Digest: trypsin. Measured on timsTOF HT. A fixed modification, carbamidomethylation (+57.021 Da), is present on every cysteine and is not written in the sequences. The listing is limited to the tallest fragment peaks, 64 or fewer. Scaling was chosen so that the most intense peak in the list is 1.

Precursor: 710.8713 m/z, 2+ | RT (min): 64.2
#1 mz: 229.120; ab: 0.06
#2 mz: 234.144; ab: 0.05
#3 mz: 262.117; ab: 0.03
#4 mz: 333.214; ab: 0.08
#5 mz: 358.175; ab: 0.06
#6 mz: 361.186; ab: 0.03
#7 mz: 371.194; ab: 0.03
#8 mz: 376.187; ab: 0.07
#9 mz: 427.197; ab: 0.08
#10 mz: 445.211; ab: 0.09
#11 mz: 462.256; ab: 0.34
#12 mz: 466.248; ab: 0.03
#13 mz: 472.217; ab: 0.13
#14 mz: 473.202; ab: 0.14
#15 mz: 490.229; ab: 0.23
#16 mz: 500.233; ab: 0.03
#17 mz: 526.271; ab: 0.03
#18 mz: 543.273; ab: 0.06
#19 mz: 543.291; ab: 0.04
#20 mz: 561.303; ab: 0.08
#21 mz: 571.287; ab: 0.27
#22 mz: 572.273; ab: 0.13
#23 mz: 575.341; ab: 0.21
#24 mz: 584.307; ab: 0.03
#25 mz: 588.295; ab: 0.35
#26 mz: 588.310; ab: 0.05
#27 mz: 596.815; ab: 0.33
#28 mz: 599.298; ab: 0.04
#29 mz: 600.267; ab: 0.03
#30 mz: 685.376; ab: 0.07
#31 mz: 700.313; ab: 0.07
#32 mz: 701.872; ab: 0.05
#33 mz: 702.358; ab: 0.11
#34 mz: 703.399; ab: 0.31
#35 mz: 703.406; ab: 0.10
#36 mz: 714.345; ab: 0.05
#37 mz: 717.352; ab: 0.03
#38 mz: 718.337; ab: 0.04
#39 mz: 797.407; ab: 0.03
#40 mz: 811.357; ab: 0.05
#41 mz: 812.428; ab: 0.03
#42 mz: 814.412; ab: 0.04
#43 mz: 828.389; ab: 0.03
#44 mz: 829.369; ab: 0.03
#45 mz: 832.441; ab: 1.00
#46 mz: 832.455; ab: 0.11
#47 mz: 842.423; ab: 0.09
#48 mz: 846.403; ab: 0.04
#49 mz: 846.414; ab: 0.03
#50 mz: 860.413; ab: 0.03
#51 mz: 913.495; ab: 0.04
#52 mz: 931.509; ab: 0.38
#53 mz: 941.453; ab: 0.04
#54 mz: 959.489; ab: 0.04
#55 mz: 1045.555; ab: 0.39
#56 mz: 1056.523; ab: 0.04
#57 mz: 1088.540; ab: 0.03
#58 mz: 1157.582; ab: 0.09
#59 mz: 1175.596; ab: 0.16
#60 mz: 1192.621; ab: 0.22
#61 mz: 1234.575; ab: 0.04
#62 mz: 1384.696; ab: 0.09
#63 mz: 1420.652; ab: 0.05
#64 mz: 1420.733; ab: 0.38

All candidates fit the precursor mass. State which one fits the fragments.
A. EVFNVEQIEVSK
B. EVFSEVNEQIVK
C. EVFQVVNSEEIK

The peptide is EVFNVEQIEVSK (A). For the b and y ions, the match counts are 16 for A, 5 for B and 5 for C.

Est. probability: 99%
Peak labels:
b2: 229.120
y2: 234.144
internal FN: 262.117
y3: 333.214
b3-H2O: 358.175
internal VFN: 361.186
internal EQI: 371.194
b3: 376.187
y4: 462.256
b4-H2O: 472.217
b4-NH3: 473.202
b4: 490.229
internal EQIE: 500.233
b5-H2O: 571.287
b5-NH3: 572.273
y5: 575.341
y10++: 596.815
p-H2O++: 701.872
p-NH3++: 702.358
y6: 703.399
b6: 718.337
b7-H2O: 828.389
b7-NH3: 829.369
y7: 832.441
b7: 846.403
y8-H2O: 913.495
y8: 931.509
b8: 959.489
y9: 1045.555
y10-NH3: 1175.596
y10: 1192.621
p: 1420.733